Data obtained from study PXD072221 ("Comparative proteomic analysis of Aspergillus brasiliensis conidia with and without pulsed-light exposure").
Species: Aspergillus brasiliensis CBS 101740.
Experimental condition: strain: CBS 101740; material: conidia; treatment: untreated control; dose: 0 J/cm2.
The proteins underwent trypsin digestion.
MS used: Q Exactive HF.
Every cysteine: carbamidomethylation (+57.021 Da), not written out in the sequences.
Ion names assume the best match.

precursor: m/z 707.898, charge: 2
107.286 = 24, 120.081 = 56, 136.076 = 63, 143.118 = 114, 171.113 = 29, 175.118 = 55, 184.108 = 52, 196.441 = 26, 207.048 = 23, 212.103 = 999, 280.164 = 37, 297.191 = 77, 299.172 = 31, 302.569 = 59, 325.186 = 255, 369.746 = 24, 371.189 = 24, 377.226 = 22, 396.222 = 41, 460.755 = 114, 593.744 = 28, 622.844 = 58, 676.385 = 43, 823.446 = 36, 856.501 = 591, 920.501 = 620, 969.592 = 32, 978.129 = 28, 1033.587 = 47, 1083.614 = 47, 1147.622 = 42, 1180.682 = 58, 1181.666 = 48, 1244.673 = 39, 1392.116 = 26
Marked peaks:
m/z 175.12: y1
m/z 676.39: y5
m/z 823.45: y6
m/z 920.50: y7
m/z 460.76: y7^2+
m/z 1033.59: y8
m/z 1147.62: y9
m/z 1244.67: y10
m/z 622.84: y10^2+
m/z 171.11: b2
m/z 856.50: y7-64
m/z 969.59: y8-64
m/z 1180.68: y10-64
m/z 143.12: a2
m/z 325.19: int PNI
m/z 120.08: immonium F
Top candidate: AVPNIPFQM[Oxidation]LLR
Est. probability: 99%
Other candidates: none
PTMs: oxidation on M9; Calculated monoisotopic mass: 1413.7802 Da; Cleavages seen: 7 of 11; Protein: Pyruvate carboxylase (ASPBRDRAFT_127560, A0A1L9UI34); Protein's organism: Aspergillus brasiliensis; Observed mass: 1413.781 Da; Order not shown by the fragments: A1-V2, Q8-L11